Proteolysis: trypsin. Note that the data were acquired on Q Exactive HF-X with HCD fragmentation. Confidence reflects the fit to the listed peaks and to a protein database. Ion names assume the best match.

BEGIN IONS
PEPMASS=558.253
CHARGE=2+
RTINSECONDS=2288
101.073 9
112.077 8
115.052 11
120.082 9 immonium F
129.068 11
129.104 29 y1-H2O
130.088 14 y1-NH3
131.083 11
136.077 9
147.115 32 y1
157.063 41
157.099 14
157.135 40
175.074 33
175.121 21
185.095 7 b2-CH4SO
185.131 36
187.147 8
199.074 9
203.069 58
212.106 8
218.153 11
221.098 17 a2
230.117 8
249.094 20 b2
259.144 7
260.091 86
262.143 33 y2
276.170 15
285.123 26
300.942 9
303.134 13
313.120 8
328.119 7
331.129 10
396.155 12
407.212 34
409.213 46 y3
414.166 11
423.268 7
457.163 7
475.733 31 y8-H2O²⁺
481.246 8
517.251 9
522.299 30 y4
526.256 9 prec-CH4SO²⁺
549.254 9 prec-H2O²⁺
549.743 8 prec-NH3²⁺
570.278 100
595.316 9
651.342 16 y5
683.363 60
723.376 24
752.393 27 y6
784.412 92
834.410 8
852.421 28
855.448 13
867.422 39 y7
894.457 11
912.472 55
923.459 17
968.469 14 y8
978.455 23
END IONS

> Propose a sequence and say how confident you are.
M(ox)TDTEIFDK (0.90)
Apparently also in the isolation window: SDGATLYMTR/2 at m/z 557.77, with y1 175.12, b2 203.07, b3 260.09, y2 276.17, b4 331.13, y3 407.21, y4 570.28, y5 683.36, y6 784.41, y7 855.45, y8 912.47